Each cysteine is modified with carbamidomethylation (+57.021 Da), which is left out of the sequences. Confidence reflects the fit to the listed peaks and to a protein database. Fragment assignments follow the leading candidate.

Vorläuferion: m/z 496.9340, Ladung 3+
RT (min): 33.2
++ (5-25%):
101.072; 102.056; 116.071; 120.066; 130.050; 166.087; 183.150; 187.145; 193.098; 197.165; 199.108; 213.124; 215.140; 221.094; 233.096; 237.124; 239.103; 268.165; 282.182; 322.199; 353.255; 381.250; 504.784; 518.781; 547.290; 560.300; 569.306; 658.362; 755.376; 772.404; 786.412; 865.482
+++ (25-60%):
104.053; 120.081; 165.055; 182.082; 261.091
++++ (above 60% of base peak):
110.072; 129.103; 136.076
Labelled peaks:
182.082,y1
239.103,y2
786.412,b7
518.781,b9++
569.306,b10++
221.094,y2-H2O
560.300,b10-H2O++
102.056,imm E
110.072,imm H
136.076,imm Y
Interpretation: KRSEGLDLHTIGY (90%)
PTMs: none
Chemical formula: C65H105N19O21
Theoretical neutral mass: 1487.7732 Da
Precursor error: +4.6 ppm
Matched intensity: 33%
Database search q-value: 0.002
Precursor neutral mass: 1487.780 Da
Peptide ends: one end was not made by the enzyme
Residues the ladder does not order: K1-D7, L8-H9

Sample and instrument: The analysed material came from Macrostomum lignano. The proteins underwent Lys-N digestion. Spectra were acquired by HCD fragmentation; the instrument was Q Exactive.